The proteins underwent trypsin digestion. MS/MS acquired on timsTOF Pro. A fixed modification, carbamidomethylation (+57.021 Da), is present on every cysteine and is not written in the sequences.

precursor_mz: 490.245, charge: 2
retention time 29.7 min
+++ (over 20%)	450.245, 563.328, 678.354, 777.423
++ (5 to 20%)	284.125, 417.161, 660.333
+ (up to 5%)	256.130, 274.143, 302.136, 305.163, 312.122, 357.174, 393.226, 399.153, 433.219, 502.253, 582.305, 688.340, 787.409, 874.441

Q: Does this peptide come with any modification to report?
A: No, none.

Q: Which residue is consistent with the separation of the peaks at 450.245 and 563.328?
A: Between the peaks lies a gap of 113.083, matching leucine or isoleucine (L/I), for which the residue mass is 113.084.

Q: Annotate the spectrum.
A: y3 +AFR at 393.226 | y4 +G at 450.245 | y5 +I at 563.328 | y6 +D at 678.354 | y7 +V at 777.423 | b3 +DSV at 302.136 | b4 +D at 417.161 | y2-NH3 at 305.163 | y4-NH3 at 433.219 | b3-H2O at 284.125 | b4-H2O at 399.153 | a3 at 274.143 | int. DIGA at 357.174

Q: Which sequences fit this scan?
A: DSVDIGAFR, probability 99%